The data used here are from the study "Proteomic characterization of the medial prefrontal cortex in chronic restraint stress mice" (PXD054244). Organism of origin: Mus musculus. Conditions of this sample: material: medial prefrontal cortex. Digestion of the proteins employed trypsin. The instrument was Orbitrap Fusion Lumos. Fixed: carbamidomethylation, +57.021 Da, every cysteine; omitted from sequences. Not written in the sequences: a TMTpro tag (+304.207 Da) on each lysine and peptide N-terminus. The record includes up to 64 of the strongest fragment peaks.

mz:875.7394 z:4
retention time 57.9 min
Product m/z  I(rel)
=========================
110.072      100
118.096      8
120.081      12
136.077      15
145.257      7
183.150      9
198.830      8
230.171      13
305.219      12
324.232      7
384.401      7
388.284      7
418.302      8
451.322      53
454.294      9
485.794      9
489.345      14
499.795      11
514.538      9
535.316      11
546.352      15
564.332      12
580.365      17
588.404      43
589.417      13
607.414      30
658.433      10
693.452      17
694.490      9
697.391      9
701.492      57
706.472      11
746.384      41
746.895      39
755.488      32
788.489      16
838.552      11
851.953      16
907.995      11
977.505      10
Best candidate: LAVIHCAGYSDPILVHTLWQDIIEK
How sure: secure
Mods: only the fixed ones
Precursor error: +2.6 ppm
Matched intensity: 55%
Protein's organism: Mus musculus
Observed mass: 3498.928 Da
Matched peaks: H immonium 110.072, Y immonium 136.077, cleaved tag 305.219, internal PIL 324.232, b1 418.302, y1 451.322, b6++ 499.795, b7++ 535.316, y2 580.365, b3 588.404, y3 693.452, b4 701.492, b11++ 746.384, b5 838.552, b14++ 907.995